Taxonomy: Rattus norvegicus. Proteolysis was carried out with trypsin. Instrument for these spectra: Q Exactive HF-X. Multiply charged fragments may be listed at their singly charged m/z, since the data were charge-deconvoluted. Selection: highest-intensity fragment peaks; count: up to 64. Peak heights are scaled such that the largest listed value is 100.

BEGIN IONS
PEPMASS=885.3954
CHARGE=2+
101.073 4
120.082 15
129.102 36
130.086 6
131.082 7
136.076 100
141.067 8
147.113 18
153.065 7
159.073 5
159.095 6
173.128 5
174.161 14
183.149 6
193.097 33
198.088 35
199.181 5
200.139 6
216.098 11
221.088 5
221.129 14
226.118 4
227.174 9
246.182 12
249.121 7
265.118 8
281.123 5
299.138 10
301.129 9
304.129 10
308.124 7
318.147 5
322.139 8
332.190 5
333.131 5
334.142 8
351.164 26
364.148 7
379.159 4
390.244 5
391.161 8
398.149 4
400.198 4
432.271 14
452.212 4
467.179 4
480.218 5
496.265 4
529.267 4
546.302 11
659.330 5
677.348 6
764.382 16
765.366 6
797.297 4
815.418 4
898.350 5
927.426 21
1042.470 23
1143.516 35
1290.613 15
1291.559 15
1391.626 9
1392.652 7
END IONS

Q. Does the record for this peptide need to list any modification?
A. Yes. To report: oxidation on M11.

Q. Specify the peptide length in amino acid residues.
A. Length: 15 residues.

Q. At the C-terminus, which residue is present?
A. Lysine, i.e. K.

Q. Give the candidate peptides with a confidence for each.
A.
1. ASGYTFTDYAM(+15.99)NWVK (99%)

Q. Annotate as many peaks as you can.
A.
immonium Y: 136.076
y1-H2O: 129.102
b3-H2O: 198.088
y9: 1143.516
a4: 351.164
y8: 1042.470
y7: 927.426
y1: 147.113
y6: 764.382
immonium F: 120.082
y2: 246.182
y4: 546.302
b3: 216.098
internal GYT-H2O: 304.129
internal NW: 301.129
y11: 1391.626
internal YT: 265.118
internal GYT: 322.139
b2-H2O: 141.067
a2: 131.082
internal SGY: 308.124
y1-NH3: 130.086
b5: 480.218
internal NWV: 400.198
a5: 452.212
y4-NH3: 529.267
b4: 379.159